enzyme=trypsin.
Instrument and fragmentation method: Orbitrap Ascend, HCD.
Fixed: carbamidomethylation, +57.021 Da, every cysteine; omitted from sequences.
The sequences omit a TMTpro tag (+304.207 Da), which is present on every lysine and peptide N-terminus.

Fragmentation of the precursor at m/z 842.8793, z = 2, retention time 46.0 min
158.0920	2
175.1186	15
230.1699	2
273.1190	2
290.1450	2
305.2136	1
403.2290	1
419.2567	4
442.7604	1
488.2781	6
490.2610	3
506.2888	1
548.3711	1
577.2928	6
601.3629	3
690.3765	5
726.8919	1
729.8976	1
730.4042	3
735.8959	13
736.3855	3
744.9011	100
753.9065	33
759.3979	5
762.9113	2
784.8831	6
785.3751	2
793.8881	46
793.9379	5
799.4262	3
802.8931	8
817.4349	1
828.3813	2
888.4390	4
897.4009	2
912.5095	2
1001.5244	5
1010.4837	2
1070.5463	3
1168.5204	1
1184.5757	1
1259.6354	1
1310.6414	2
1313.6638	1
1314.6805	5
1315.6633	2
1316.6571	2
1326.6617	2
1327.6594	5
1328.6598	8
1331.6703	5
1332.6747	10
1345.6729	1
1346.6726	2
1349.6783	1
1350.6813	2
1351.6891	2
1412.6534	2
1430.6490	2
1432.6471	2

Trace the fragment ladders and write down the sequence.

Precursor m/z = 842.8793, charge = 2+, neutral mass = 1683.744 Da.

y ladder as read from the C-terminus, with water plus a proton (19.018) as the base:
y1 175.1186: +156.1008 = R
y2 290.1450: +115.0264 = D
y3 403.2290: +113.0840 = L/I
y4 490.2610: +87.0320 = S
y5 577.2928: +87.0318 = S
y6 690.3765: +113.0837 = L/I
Taking the last y ion from MH+ leaves 994.37 = a gap of unknown composition

The b ladder begins at 1.007 (a proton) and is read from the N-terminus:
b1 419.2567: +418.2494 = N with the terminal +304.21
b ion 828.3813: +409.1246 = a gap of unknown composition

Given the precursor mass, the b ion at 828.3813 and the y ion at 690.3765 break bonds that are 167.00 apart: S(+79.97)

Combined: N[gap 409.1246]S[Phospho]LSSLDR. These steps give only the mass of each gap. Mass does not tell L from I, so L stands for either.

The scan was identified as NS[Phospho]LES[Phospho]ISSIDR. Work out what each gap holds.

- S[Phospho]LE: calculated 409.125, observed 409.1246
The whole peptide comes to 1683.744 Da, against 1683.744 measured.

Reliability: 99%
Assignments: y1-NH3 (158.0920); y1 (175.1186); y2-NH3 (273.1190); y2 (290.1450); cleaved tag (305.2136); y3 (403.2290); b1 (419.2567); b2-H3PO4 (488.2781); y4 (490.2610); y5 (577.2928); b3-H3PO4 (601.3629); y6 (690.3765); b4-H3PO4 (730.4042); y7-H3PO4 (759.3979); precursor-H3PO4^2 (793.8881); b4 (828.3813); y8-H3PO4 (888.4390); b5-H3PO4 (897.4009); y9-H3PO4 (1001.5244); b6-H3PO4 (1010.4837); y10-H3PO4 (1168.5204); b10-H3PO4 (1412.6534)